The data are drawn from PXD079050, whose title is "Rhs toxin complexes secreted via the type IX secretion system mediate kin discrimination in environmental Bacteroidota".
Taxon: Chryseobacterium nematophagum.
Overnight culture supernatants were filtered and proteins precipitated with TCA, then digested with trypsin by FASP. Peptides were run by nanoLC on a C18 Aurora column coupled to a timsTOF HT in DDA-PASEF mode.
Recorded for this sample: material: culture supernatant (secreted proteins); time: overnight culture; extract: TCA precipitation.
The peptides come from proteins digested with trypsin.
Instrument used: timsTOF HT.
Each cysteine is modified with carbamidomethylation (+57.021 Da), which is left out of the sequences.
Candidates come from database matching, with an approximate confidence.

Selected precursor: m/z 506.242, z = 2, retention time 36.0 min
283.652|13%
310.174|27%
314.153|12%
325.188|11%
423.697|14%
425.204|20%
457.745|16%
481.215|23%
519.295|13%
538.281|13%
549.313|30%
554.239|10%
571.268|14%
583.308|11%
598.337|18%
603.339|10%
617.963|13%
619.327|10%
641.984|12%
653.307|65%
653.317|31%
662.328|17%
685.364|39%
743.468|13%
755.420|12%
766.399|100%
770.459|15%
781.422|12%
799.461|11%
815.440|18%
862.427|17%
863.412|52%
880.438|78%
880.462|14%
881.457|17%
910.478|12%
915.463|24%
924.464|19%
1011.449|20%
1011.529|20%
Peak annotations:
| m/z | ion |
|---|---|
| 310.174 | y2 |
| 425.204 | y3 |
| 538.281 | y4 |
| 653.317 | y5 |
| 766.399 | y6 |
| 862.427 | y7-18 |
| 863.412 | y7-17 |
| 880.438 | y7 |
Peptide: MNLDLDYK
Confidence: very high
Mods: none
Calculated monoisotopic mass: 1010.4743 Da
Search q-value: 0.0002
Precursor neutral mass: 1010.469 Da
Order taken from the database: Y7-K8